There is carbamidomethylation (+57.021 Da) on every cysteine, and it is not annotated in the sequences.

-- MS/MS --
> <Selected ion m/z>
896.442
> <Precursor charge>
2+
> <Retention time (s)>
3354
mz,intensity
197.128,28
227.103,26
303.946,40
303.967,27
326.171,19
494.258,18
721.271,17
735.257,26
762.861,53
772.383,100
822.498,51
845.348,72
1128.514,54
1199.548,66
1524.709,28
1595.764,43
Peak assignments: y6 (772.383) | y10 (1128.514) | y11 (1199.548) | y14 (1524.709) | y14 2+ (762.861) | y15 (1595.764) | b2 (197.128) | b5 (494.258) | int. PE (227.103) | int. PEV (326.171)
Suggested sequence: VPAPEVASGPDPEEEIR
Est. probability: 0.90
Modifications: none
Calculated mass: 1790.8687 Da
Matched intensity: 65%
Backbone bonds with an ion: 6 of 16
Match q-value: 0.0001
Source protein: KN motif and ankyrin repeat domain-containing protein 2 (Kank2, Q8BX02)
Observed mass: 1790.869 Da
Order not fixed by the main ion series: V1-P2, P4-E5, S8-D11, P12-R17

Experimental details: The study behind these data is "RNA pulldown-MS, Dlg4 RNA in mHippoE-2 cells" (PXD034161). The sample under study is from Mus musculus. Sample conditions: strain: mHippoE-2; material: hippocampal cell line lysate; extract: RNA pulldown, streptavidin-agarose, biotin elution. The proteins underwent trypsin digestion. Run on Q Exactive HF.